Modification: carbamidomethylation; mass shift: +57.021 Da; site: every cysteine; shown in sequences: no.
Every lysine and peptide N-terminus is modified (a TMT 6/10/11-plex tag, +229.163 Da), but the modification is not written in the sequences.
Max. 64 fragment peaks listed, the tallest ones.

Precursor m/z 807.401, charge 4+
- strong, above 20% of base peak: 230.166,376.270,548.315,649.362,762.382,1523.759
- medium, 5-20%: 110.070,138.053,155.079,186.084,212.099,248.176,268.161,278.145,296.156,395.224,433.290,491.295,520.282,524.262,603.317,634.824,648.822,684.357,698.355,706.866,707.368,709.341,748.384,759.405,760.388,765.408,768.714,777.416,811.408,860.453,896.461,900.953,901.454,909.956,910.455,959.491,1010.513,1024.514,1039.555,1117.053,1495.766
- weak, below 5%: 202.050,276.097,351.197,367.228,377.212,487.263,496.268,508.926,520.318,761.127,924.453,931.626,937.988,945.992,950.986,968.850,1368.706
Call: QEVREPAPCVQPPTVEANAM[Oxidation]QTGDK, 0.99
Modified residues: oxidation on M20
Backbone bonds with an ion: 13 of 24
Protein: Breast carcinoma-amplified sequence 1 homolog (Bcas1, Q80YN3)
Location: 566-590
Measured neutral mass: 3225.575 Da
Order not fixed by the main ion series: Q1-E2, V3-A7, P8-C9, P12-T14, E16-A19
Ion assignments: int AN at 186.084 | whole tag at 230.166 | int M[Oxidation]Q at 276.097 | int PPT-18 at 278.145 | int PPT at 296.156 | y1 at 376.270 | int PPTV at 395.224 | b2 at 487.263 | y2 at 491.295 | b7(2+) at 520.282 | int PPTVE at 524.262 | y3 at 548.315 | b9(2+) at 648.822 | y4 at 649.362 | b10(2+) at 698.355 | y5-18 at 759.405 | y5-17 at 760.388 | b11(2+) at 762.382 | y5 at 777.416 | y6-64 at 860.453 | b14-18(2+) at 900.953 | b14-18(2+) M+1 at 901.454 | b14(2+) at 909.956 | b14(2+) M+1 at 910.455 | y6 at 924.453 | b15-17(2+) at 950.986 | b15(2+) at 959.491 | b7 at 1039.555 | a11 at 1495.766 | b11 at 1523.759

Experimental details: In terms of species, the sample is from Mus musculus. Experimental condition: run type: fraction series; material: striatum; mixed conditions: vehicle + L-dopa and sitagliptin + L-dopa; fraction: fraction 07. Proteins were proteolysed with trypsin. The measurements used Orbitrap Exploris 240 as the mass spectrometer and HCD for fragmentation.